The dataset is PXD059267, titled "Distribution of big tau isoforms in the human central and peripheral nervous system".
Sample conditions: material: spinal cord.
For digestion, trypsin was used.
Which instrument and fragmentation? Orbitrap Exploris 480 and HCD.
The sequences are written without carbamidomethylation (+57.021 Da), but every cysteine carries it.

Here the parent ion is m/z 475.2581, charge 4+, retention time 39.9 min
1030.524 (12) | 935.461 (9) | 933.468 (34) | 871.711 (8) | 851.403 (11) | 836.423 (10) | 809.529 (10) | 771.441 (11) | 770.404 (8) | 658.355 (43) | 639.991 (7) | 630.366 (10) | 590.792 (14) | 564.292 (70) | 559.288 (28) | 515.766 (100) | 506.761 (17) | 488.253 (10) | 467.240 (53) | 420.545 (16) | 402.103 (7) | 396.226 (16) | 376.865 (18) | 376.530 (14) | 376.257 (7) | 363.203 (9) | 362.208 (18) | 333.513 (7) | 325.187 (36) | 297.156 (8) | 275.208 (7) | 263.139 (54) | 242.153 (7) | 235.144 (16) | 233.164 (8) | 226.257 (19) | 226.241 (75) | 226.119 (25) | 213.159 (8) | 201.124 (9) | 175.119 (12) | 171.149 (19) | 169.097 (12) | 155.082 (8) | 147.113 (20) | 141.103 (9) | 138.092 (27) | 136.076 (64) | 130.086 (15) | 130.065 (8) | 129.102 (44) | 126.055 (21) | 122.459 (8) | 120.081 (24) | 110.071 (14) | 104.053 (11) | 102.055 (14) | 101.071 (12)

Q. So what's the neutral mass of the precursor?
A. It is 1897.003 Da, since (m/z − 1.00728) × 4 gives that value.

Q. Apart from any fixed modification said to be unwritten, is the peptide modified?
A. No, nothing to report.

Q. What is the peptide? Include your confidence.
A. APQVYVLPPPAEEMTKK
Posterior probability: 0.99

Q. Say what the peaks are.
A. y1 at 147.11, y2 at 275.21, y3 at 376.26, y7 at 836.42, y8 at 933.47, y8(2+) at 467.24, y9 at 1030.52, y9(2+) at 515.77, y10(2+) at 564.29, y10(3+) at 376.53, b2 at 169.10, b3 at 297.16, b4 at 396.23, b5 at 559.29, b6 at 658.36, b7 at 771.44, y1-18 at 129.10, y1-17 at 130.09, y9-18(2+) at 506.76, a2 at 141.10, a6 at 630.37, int. VL at 213.16, int. PQ at 226.12, int. VY-28 at 235.14, int. VY at 263.14, int. PQV at 325.19, int. VYV at 362.21, int. PPPA at 363.20, int. PQVY at 488.25, immonium Q at 101.07, immonium E at 102.06, immonium M at 104.05, immonium Y at 136.08, y10(3+) 13C at 376.87

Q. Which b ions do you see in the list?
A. b2, b3, b4, b5, b6 and b7.

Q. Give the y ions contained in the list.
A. y1, y2, y3, y7, y8, y9 and y10.

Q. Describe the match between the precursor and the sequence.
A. The m/z calculates to 475.2578, so the error is +0.7 ppm.

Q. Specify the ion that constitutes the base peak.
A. m/z: 515.766 | Ion: y9(2+) | Description: the last 9 residues (PPAEEMTKK), charge 2+